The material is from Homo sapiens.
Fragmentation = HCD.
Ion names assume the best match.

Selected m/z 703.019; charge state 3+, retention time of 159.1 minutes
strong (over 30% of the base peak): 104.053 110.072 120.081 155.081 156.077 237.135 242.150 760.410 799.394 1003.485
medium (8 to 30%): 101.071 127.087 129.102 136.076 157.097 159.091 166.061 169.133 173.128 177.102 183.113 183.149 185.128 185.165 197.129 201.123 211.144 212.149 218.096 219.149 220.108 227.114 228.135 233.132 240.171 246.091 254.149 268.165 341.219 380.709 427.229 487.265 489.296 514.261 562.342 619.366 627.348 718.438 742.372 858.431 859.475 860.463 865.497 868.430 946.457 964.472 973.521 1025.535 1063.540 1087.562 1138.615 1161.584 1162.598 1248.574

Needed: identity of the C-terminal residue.
The residue is histidine (H).

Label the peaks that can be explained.
| m/z | ion |
|---|---|
| 101.071 | immonium Q |
| 104.053 | immonium M |
| 110.072 | immonium H |
| 120.081 | immonium F |
| 129.102 | internal GV-CO |
| 156.077 | y(1) |
| 157.097 | internal GV |
| 173.128 | internal IS-CO |
| 183.113 | internal IS-H2O |
| 183.149 | internal PL-CO |
| 185.128 | internal LA |
| 201.123 | internal IS |
| 211.144 | internal PL |
| 218.096 | internal NM-CO |
| 227.114 | y(2) |
| 237.135 | b(2) |
| 242.150 | internal LAG |
| 246.091 | internal NM |
| 380.709 | b(8)²⁺ |
| 427.229 | y(4) |
| 487.265 | b(10)²⁺ |
| 514.261 | y(5) |
| 627.348 | y(6) |
| 742.372 | y(7) |
| 760.410 | b(8) |
| 799.394 | y(8) |
| 859.475 | b(9) |
| 946.457 | y(9) |
| 973.521 | b(10) |
| 1003.485 | y(10) |
| 1161.584 | b(12) |
| 1248.574 | y(12) |

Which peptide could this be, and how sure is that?
VHPLAGQGVNMGFGDISSLAH (confidence 99%)

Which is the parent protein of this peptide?
Ubiquinone biosynthesis monooxygenase COQ6, mitochondrial (COQ6, Q9Y2Z9), residues 371 to 391.

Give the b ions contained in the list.
b2, b8, b9, b10 and b12.

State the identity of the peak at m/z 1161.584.
m/z 1161.584 = b(12); the first 12 residues (VHPLAGQGVNMG), charge 1+.

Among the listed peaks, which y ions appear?
y1, y2, y4, y5, y6, y7, y8, y9, y10 and y12.